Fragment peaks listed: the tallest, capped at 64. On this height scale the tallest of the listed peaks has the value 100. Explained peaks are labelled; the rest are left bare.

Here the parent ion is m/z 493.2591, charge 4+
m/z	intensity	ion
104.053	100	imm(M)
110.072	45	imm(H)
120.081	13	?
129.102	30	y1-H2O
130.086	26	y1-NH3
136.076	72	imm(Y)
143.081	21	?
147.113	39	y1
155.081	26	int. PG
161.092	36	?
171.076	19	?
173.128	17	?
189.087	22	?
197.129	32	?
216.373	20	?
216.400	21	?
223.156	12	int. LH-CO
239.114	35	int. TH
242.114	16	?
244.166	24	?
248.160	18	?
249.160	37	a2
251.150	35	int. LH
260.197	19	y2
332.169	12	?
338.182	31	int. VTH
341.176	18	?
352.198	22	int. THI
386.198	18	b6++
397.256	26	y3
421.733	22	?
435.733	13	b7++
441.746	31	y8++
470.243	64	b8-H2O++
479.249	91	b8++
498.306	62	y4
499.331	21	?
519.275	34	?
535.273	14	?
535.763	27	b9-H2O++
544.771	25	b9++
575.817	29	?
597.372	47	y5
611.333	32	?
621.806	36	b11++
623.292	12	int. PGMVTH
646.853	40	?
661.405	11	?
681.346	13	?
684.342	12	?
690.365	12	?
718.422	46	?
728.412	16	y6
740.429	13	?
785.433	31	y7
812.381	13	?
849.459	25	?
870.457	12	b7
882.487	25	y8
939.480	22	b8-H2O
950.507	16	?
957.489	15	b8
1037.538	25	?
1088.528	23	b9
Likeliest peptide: YLHRNSVSMPGMVTHIK, 99%
Precursor error: +2.4 ppm | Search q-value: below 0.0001 | Organism: Mus musculus

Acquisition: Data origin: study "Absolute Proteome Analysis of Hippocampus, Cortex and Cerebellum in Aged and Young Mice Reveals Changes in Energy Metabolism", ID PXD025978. The biological material was derived from Mus musculus. Experimental condition: strain: C57BL/10J; extract: SDS lysate, MED FASP LysC and trypsin digest. Digestion protease: trypsin. The spectra come from Q Exactive HF, and fragmentation was by HCD.